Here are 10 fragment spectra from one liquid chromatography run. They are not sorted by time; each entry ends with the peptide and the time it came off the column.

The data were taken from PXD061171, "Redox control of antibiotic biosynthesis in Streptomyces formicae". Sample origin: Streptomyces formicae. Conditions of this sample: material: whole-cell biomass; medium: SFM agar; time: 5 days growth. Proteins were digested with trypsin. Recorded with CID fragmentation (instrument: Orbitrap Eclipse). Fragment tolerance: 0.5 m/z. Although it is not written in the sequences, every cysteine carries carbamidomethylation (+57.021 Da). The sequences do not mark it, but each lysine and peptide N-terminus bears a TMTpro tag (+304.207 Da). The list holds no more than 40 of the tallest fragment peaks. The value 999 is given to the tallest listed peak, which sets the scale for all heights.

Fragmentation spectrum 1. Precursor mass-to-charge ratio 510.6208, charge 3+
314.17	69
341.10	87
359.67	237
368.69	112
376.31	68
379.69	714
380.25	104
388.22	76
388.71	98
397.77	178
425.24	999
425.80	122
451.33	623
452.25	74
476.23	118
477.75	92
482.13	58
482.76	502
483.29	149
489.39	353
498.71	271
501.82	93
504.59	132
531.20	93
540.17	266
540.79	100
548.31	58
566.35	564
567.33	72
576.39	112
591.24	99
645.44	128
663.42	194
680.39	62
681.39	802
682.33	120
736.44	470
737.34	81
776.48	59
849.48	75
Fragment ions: 451.33 = y1+, 566.35 = y2+, 681.39 = y3+, 397.77 = y4++, 477.75 = y5++, 376.31 = b1+, 489.39 = b2+, 576.39 = b3+, 736.44 = b4+, 368.69 = b4++, 849.48 = b5+, 425.24 = b5++, 482.76 = b6++, 540.17 = b7++, 663.42 = y3-H2O+, 776.48 = y4-H2O+, 388.71 = y4-H2O++, 359.67 = b4-H2O++, 504.59 = p-H2O+++, 452.25 = y1+ isotope, 567.33 = y2+ isotope, 682.33 = y3+ isotope, 737.34 = b4+ isotope
Top candidate: AISCLDDK
Reliability: 99%
RT (min): 62.2

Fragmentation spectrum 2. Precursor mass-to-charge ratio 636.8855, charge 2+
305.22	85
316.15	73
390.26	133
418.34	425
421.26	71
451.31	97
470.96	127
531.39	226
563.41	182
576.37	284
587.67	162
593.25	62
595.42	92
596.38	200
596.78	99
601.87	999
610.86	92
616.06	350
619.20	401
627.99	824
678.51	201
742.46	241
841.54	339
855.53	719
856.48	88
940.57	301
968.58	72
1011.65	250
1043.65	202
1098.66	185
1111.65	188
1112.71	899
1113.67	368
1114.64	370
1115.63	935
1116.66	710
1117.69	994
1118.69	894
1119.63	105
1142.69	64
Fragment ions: 595.42 = y5+, 742.46 = y6+, 855.53 = y7+, 418.34 = b1+, 531.39 = b2+, 678.51 = b3+, 841.54 = b4+, 940.57 = b5+, 1011.65 = b6+, 1098.66 = b7+, 316.15 = y3-NH3+, 390.26 = a1+, 627.99 = p-H2O++, 856.48 = y7+ isotope
Top candidate: ILFYVASR
Reliability: 99%
RT (min): 90.9

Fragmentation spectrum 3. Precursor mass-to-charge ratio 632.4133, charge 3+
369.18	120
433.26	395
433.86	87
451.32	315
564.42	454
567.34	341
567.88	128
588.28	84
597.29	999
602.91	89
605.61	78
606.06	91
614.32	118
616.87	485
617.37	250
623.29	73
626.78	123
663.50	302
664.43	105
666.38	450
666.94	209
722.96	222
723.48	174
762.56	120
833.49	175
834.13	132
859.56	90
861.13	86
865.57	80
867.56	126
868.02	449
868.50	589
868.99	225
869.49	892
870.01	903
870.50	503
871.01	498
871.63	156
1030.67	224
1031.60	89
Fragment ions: 451.32 = y1+, 564.42 = y2+, 663.50 = y3+, 762.56 = y4+, 1030.67 = y7+, 369.18 = b1++, 865.57 = b2+, 567.34 = b5++, 616.87 = b6++, 666.38 = b7++, 722.96 = b8++, 859.56 = y5-NH3+, 433.26 = b2++ or y1-H2O+, 626.78 = p-H2O+++, 664.43 = y3+ isotope, 1031.60 = y7+ isotope
Top candidate: KQPGNVVIK
Reliability: 99%
RT (min): 53.8

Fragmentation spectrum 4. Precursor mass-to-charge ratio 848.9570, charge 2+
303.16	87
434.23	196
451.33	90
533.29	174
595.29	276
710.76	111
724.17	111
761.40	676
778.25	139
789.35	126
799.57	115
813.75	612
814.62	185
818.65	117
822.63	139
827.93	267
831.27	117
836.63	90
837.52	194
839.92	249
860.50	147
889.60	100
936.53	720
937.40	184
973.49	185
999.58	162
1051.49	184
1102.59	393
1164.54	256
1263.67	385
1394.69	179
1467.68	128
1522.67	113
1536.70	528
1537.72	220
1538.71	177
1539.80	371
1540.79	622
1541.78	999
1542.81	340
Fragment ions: 303.16 = y3+, 595.29 = y5+, 724.17 = y6+, 837.52 = y7+, 936.53 = y8+, 1051.49 = y9+, 1164.54 = y10+, 1263.67 = y11+, 434.23 = b1+, 533.29 = b2+, 761.40 = b4+, 860.50 = b5+, 973.49 = b6+, 1102.59 = b7+, 1394.69 = b9+, 1522.67 = b11+, 839.92 = p-H2O++, 937.40 = y8+ isotope
Top candidate: EVLDVLEYEAGR
Reliability: 99%
RT (min): 89.4

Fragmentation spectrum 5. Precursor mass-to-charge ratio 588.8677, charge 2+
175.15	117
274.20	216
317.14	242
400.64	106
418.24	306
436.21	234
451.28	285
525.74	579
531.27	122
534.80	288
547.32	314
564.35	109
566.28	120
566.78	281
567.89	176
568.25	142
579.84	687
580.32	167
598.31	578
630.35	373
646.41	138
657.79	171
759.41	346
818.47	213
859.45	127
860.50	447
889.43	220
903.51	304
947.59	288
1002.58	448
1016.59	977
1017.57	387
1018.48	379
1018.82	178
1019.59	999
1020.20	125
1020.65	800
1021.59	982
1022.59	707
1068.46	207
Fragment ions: 175.15 = y1+, 531.27 = y5+, 630.35 = y6+, 759.41 = y7+, 418.24 = b1+, 547.32 = b2+, 646.41 = b3+, 818.47 = b5+, 889.43 = b6+, 1002.58 = b7+, 579.84 = p-H2O++
Top candidate: LEVATALR
Reliability: 99%
RT (min): 68.7

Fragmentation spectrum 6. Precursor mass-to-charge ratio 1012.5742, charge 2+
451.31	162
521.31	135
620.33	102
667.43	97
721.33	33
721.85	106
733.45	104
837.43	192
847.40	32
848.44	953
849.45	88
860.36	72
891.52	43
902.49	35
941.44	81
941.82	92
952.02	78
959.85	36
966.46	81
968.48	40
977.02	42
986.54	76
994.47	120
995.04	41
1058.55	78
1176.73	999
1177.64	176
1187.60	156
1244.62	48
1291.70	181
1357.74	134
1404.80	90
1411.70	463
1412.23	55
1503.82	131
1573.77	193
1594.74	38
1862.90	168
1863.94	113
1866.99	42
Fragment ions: 451.31 = y1+, 667.43 = y3+, 837.43 = y5+, 966.46 = y6+, 1176.73 = y8+, 1291.70 = y9+, 1404.80 = y10+, 1503.82 = y11+, 521.31 = b2+, 620.33 = b3+, 733.45 = b4+, 848.44 = b5+, 1058.55 = b7+, 1187.60 = b8+, 1244.62 = b9+, 1357.74 = b10+, 1573.77 = b12+, 849.45 = b5+ isotope, 1177.64 = y8+ isotope
Top candidate: TDVLDPIEGITDK
Reliability: 95%
RT (min): 86.2

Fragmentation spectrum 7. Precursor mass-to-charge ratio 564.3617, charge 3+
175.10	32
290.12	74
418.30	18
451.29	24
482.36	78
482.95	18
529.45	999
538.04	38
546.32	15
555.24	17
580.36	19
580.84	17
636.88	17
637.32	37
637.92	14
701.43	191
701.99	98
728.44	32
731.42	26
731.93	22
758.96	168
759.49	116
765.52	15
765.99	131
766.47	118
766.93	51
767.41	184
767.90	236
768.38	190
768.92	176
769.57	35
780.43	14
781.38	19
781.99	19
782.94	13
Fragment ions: 175.10 = y1+, 290.12 = y2+, 728.44 = y6+, 482.36 = b3++, 701.43 = b7++, 758.96 = b8++
Top candidate: LLKPVLEDR
Reliability: 99%
RT (min): 72.9

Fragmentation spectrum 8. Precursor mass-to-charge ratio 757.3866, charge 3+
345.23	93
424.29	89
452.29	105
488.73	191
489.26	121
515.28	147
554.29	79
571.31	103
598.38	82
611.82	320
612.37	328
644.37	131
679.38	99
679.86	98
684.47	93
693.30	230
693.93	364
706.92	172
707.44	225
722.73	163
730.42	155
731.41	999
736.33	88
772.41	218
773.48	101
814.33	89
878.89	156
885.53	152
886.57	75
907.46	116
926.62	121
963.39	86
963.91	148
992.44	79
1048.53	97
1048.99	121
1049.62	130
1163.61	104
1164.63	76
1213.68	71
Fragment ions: 345.23 = y3+, 515.28 = y5+, 644.37 = y6+, 772.41 = y7+, 885.53 = y8+, 1163.61 = y10+, 571.31 = b2+, 424.29 = b4++, 488.73 = b5++, 611.82 = b7++, 693.30 = b8++, 814.33 = b10++, 878.89 = b11++, 963.91 = b13++, 992.44 = b14++, 1048.99 = b15++, 684.47 = b3+ or b8-H2O++, 773.48 = y7+ isotope, 886.57 = y8+ isotope, 1164.63 = y10+ isotope
Top candidate: EHLYEMDYLQEGIGLR
Reliability: 99%
RT (min): 81.9

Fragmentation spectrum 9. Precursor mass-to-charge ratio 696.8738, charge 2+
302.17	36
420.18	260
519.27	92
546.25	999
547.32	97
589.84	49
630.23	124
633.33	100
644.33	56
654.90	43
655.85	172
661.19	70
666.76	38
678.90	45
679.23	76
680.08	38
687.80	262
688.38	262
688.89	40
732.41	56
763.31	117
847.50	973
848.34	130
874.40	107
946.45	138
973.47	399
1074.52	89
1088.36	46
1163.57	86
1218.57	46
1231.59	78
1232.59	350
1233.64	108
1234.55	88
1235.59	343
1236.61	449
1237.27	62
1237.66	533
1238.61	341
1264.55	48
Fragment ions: 546.25 = y5+, 661.19 = y6+, 874.40 = y8+, 973.47 = y9+, 420.18 = b1+, 519.27 = b2+, 633.33 = b3+, 732.41 = b4+, 847.50 = b5+, 946.45 = b6+, 1074.52 = b7+, 1218.57 = b9+, 302.17 = y3-NH3+, 644.33 = y6-NH3+, 687.80 = p-H2O++, 547.32 = y5+ isotope, 848.34 = b5+ isotope
Top candidate: DVNVDVQGSR
Reliability: 99%
RT (min): 45.1

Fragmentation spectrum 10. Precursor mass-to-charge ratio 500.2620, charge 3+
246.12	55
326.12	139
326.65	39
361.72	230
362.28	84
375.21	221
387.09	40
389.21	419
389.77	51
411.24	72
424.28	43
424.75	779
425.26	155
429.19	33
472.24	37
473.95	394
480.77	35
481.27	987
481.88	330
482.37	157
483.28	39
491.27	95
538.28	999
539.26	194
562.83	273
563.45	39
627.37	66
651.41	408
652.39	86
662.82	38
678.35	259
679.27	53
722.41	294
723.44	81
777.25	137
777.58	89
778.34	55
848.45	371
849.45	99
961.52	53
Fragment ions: 246.12 = y2+, 375.21 = y3+, 538.28 = y4+, 651.41 = y5+, 326.12 = y5++, 722.41 = y6+, 361.72 = y6++, 411.24 = y7++, 678.35 = b3+, 389.21 = b4++, 848.45 = b5+, 424.75 = b5++, 961.52 = b6+, 481.27 = b6++, 562.83 = b7++, 627.37 = b8++, 662.82 = b9++, 472.24 = b6-H2O++, 539.26 = y4+ isotope, 652.39 = y5+ isotope, 679.27 = b3+ isotope, 723.44 = y6+ isotope, 849.45 = b5+ isotope
Top candidate: EDEVALYEAR
Reliability: 99%
RT (min): 60.7